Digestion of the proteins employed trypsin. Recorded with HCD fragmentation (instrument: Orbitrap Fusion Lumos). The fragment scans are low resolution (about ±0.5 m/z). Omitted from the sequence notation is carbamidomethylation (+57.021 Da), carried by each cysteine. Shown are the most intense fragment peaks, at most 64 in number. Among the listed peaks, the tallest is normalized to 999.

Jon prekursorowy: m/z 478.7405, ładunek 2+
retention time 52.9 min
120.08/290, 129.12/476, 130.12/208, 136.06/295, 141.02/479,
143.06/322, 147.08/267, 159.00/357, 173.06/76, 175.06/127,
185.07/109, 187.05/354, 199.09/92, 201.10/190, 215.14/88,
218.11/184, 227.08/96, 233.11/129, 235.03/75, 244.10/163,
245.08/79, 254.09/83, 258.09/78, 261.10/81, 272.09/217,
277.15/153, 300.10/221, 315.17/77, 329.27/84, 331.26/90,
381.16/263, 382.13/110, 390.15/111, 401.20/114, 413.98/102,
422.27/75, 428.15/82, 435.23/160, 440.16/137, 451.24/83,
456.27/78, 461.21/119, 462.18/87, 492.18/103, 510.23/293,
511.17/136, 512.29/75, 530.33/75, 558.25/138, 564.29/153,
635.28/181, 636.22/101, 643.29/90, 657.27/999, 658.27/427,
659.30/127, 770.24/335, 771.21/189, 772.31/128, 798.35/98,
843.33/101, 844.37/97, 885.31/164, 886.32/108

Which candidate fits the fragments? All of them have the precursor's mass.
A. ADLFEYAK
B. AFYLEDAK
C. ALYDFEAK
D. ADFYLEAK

(A)
Matched b and y ions per candidate: 10 for A, 5 for B, 5 for C and 5 for D.

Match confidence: very strong, 99%
Interpreted peaks: 120.08 is immonium F | 129.12 is y1-H2O | 136.06 is immonium Y | 147.08 is y1 | 159.00 is a2 | 187.05 is b2 | 201.10 is y2-NH3 | 218.11 is y2 | 272.09 is a3 | 300.10 is b3 | 329.27 is y5^2+ | 381.16 is y3 | 492.18 is y4-H2O | 510.23 is y4 | 511.17 is y4 13C | 558.25 is b5-H2O | 657.27 is y5 | 658.27 is y5 13C | 770.24 is y6 | 771.21 is y6 13C | 885.31 is y7 | 886.32 is y7 13C